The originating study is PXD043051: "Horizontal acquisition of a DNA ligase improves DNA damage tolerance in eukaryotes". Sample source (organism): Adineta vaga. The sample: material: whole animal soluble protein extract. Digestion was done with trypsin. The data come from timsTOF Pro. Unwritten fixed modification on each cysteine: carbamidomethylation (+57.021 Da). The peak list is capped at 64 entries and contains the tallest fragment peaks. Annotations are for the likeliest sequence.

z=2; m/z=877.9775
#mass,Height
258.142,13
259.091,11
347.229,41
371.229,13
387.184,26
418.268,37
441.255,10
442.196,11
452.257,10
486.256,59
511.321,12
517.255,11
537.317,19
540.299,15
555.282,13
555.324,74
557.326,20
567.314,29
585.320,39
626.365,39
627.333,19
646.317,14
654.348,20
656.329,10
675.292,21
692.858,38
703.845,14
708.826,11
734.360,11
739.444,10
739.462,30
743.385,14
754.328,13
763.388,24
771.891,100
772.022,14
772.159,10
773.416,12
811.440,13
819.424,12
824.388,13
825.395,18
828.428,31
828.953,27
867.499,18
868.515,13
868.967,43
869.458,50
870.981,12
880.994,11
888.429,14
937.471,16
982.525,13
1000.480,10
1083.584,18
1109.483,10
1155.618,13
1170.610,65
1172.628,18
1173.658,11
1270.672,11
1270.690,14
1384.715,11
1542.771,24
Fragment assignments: no ion series assigned
Potential peptides: not identified
Measured neutral mass: 1753.940 Da